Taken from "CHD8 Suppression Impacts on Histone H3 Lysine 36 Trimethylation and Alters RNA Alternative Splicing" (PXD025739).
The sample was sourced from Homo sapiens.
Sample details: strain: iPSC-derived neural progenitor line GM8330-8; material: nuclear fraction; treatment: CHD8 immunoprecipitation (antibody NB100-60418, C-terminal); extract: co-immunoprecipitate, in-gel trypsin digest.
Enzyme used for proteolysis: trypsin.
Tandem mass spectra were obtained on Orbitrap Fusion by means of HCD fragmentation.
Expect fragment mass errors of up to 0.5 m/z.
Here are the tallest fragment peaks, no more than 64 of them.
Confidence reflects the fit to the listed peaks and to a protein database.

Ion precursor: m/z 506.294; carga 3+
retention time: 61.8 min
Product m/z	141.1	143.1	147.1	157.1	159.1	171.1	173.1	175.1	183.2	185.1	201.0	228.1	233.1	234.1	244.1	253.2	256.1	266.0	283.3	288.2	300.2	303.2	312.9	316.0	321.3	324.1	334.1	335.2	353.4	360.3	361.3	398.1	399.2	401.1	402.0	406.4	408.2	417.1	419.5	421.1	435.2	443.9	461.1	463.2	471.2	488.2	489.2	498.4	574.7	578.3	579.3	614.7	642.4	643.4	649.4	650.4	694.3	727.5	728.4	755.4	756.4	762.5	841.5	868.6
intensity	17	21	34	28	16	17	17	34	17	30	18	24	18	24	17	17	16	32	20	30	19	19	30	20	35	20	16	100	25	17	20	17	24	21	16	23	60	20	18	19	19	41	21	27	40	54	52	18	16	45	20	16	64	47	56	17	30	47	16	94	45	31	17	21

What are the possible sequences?
1. REIVSGLLAAVSSSK | 0.99

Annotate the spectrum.
147.1	y1
234.1	y2
303.2	y3-H2O
321.3	y3
399.2	b3
408.2	y4
498.4	b4
578.3	y6
579.3	y6 M+1
642.4	b6 or b13++
649.4	y7
650.4	y7 M+1
755.4	b7
756.4	b7 M+1
762.5	y8
868.6	b8